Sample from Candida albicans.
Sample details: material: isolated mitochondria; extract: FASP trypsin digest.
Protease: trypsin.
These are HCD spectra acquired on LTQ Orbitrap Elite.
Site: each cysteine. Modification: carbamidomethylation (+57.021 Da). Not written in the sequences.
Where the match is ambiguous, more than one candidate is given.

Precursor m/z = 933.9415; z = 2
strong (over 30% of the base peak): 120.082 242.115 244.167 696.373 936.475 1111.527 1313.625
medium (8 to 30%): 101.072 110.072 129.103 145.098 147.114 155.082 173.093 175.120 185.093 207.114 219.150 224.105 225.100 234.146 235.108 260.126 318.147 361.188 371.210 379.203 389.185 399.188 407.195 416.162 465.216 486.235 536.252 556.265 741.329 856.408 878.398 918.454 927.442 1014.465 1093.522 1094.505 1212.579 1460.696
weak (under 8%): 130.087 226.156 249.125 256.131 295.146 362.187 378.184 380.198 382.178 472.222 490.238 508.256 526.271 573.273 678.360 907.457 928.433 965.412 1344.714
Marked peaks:
147.114 → y1 +K
234.146 → y2 +S
371.210 → y3 +H
486.235 → y4 +D
696.373 → y6 +PI
856.408 → y7 +C
927.442 → y8 +A
1014.465 → y9 +S
1111.527 → y10 +P
556.265 → y10 2+
1212.579 → y11 +T
1313.625 → y12 +T
1460.696 → y13 +F
173.093 → b2 +AT
260.126 → b3 +S
407.195 → b4 +F
129.103 → y1-H2O
130.087 → y1-NH3
678.360 → y6-H2O
1093.522 → y10-H2O
1094.505 → y10-NH3
155.082 → b2-H2O
242.115 → b3-H2O
389.185 → b4-H2O
536.252 → b5-H2O
145.098 → a2
379.203 → a4
185.093 → int(PS)
207.114 → int(SF-CO)
225.100 → int(HS)
235.108 → int(SF)
249.125 → int(FT)
256.131 → int(PSA)
295.146 → int(FF)
382.178 → int(SFF)
416.162 → int(PSAC)
110.072 → immonium H
120.082 → immonium F
Proposed sequence: ATSFFTTPSACPIDHSK
Estimated confidence: 0.99
Modified residues: only the fixed ones | Chemical formula: C82H123N21O27S | Intensity explained: 71% | Protein match: Holocytochrome c-type synthase (CYC3, A0A1D8PN32) | Residues: 16-32 | Protein's organism: Candida albicans | Residues whose order the peaks leave open: A1-T2, P12-I13